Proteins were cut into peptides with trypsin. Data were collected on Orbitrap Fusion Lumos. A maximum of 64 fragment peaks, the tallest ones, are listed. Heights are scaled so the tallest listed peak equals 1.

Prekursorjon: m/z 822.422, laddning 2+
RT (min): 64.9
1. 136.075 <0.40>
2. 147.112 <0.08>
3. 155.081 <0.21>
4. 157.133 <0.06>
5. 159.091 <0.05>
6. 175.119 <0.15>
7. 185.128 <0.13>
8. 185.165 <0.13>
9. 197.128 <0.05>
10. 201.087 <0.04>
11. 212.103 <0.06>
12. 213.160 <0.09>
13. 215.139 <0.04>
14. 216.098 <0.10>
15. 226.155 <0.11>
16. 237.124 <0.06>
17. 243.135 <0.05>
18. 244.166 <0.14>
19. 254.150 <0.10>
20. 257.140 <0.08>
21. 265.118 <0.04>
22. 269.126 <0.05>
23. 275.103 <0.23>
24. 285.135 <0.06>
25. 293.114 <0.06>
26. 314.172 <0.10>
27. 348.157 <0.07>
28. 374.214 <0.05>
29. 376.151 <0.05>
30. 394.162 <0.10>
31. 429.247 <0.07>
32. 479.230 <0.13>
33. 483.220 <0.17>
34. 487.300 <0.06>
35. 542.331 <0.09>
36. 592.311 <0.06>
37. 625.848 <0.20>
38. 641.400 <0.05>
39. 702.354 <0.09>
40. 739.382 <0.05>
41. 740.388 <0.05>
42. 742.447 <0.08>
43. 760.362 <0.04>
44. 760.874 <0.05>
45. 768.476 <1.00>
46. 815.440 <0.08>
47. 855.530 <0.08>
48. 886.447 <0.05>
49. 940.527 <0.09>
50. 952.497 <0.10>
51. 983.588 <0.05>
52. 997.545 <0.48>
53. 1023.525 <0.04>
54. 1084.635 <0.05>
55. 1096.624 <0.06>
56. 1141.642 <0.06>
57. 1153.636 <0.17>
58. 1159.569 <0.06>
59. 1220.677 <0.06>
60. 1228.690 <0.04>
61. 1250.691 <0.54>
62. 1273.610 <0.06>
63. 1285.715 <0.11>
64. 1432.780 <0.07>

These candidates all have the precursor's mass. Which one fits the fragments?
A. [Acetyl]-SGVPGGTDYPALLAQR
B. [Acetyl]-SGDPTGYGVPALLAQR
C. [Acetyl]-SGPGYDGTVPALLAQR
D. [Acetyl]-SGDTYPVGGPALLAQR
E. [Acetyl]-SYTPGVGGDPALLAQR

E, sequence [Acetyl]-SYTPGVGGDPALLAQR.

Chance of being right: 99%
Peak identities: 136.075 is Imm-Y, 155.081 is int. PG, 157.133 is int. AL-28, 175.119 is y1, 185.128 is int. AL, 254.150 is int. PGV, 265.118 is a2, 275.103 is b2-18, 293.114 is b2, 374.214 is y3, 376.151 is b3-18, 394.162 is b3, 483.220 is int. PGVGGD, 487.300 is y4, 625.848 is y13^2, 768.476 is y7, 940.527 is y9, 997.545 is y10, 1096.624 is y11, 1153.636 is y12, 1250.691 is y13